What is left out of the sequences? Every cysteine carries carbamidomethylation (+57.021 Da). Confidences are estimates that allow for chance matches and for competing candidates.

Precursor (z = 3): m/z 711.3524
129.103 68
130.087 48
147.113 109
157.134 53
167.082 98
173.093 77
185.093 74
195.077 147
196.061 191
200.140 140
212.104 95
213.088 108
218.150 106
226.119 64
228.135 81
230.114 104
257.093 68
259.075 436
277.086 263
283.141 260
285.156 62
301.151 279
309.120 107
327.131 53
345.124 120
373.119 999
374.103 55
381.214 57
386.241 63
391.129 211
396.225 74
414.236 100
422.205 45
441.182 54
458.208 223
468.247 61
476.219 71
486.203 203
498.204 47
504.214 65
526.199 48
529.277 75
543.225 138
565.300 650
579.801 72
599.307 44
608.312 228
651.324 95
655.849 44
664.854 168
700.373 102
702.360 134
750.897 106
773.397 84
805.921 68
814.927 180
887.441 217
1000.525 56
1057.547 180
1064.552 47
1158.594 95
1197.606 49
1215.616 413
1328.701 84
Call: EM[Oxidation]NLGATAIGTGINAHPSYAK [firm, 99%]
Modified residues: oxidation on M2
Elemental formula: C91H146N26O31S
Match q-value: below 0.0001
From protein: Aspartate ammonia-lyase (aspA2, A0AA86E0R0)
Position in protein: 224-244
Peak identities: y1-H2O (129.103) | y1-NH3 (130.087) | y1 (147.113) | internal-PS-H2O (167.082) | internal-AT (173.093) | internal-PS (185.093) | y2-H2O (200.140) | internal-GAT-H2O (212.104) | b2-CH4SO (213.088) | y2 (218.150) | internal-NL (228.135) | internal-GAT (230.114) | b2-H2O (259.075) | b2 (277.086) | internal-NLG (285.156) | internal-GATA (301.151) | b3-CH4SO (327.131) | b3-H2O (373.119) | b3-NH3 (374.103) | y3 (381.214) | b3 (391.129) | y4 (468.247) | a4 (476.219) | b4-H2O (486.203) | b4 (504.214) | y10²⁺ (529.277) | b5-H2O (543.225) | y5 (565.300) | y11²⁺ (579.801) | y12-H2O²⁺ (599.307) | y12²⁺ (608.312) | y13-H2O²⁺ (655.849) | y13²⁺ (664.854) | y14²⁺ (700.373) | y6 (702.360) | y15²⁺ (750.897) | y7 (773.397) | y17-H2O²⁺ (805.921) | y17²⁺ (814.927) | y8 (887.441) | y9 (1000.525) | y10 (1057.547) | y11 (1158.594) | y12-H2O (1197.606) | y12 (1215.616) | y13 (1328.701)

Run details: The study's record names Sulfurospirillum multivorans and Sulfurospirillum cavolei NBRC 109482. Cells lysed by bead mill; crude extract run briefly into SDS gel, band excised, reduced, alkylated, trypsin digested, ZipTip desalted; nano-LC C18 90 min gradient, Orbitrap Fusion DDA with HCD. Conditions of this sample: material: cells; extract: crude extract, short SDS gel cleanup. The digestion used trypsin. The spectra come from Orbitrap Fusion, and fragmentation was by HCD.